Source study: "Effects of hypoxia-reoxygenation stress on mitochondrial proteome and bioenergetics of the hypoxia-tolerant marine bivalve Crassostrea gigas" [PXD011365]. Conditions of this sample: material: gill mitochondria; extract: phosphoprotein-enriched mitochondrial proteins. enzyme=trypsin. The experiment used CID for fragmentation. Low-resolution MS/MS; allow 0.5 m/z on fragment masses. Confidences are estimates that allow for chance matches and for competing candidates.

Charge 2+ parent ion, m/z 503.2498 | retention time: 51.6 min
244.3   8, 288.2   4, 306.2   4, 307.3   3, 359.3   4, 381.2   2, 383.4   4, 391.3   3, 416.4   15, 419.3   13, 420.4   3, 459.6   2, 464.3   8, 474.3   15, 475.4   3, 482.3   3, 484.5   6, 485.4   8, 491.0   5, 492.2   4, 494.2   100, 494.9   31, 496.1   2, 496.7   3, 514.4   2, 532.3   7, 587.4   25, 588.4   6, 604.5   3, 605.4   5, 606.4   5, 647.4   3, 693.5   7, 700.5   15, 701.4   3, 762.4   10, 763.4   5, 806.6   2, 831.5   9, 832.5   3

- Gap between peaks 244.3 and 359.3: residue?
  The gap is 115.0, which matches aspartate (D), residue mass 115.0.

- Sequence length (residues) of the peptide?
  9 residues.

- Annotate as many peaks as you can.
  y_2 (244.3), y_3 (359.3), y_4 (474.3), y_5 (587.4), y_6 (700.5), y_7 (831.5), y_7^2 (416.4), b_3 (306.2), b_4 (419.3), b_5 (532.3), b_6 (647.4), b_7 (762.4), b_3-H2O (288.2), b_5-H2O (514.4), p-H2O^2 (494.2), b_4 isotope (420.4), y_4 isotope (475.4), y_5 isotope (588.4), y_6 isotope (701.4), b_7 isotope (763.4), y_7 isotope (832.5)

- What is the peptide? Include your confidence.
    SSMLIDDPK (confident)